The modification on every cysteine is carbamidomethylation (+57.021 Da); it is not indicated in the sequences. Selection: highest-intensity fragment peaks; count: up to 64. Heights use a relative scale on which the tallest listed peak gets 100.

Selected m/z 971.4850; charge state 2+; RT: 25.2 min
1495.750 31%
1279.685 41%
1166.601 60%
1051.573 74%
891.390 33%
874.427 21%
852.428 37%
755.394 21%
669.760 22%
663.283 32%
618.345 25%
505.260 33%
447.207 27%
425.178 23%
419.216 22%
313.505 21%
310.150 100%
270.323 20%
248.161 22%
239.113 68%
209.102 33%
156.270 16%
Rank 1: THAHTDIN[Deamidated]GKFTLEQTK [99%]
Modifications: deamidation on N8; Molecular formula: C84H132N24O29; Precursor mass error: -1.9 ppm; Backbone bonds with an ion: 9 of 16; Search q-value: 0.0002; Organism: Flavobacterium johnsoniae; Order not fixed by the main ion series: T1-H2, T5-D6, G9-T12, E14-Q15, T16-K17
Fragment ions: y2 (248.161), y4 (505.260), y5 (618.345), y9 (1051.573), y10 (1166.601), y11 (1279.685), y13 (1495.750), y15^2 (852.428), b2 (239.113), b3 (310.150), b4 (447.207), b6 (663.283), b8 (891.390), a4 (419.216), internal HA (209.102), internal AHTD (425.178)

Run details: The analysed material came from Flavobacterium johnsoniae UW101. Recorded for this sample: strain: UW101; extract: SDS-PAGE gel bands, trypsin digest. Proteolysis: trypsin. Recorded on Orbitrap Fusion Lumos.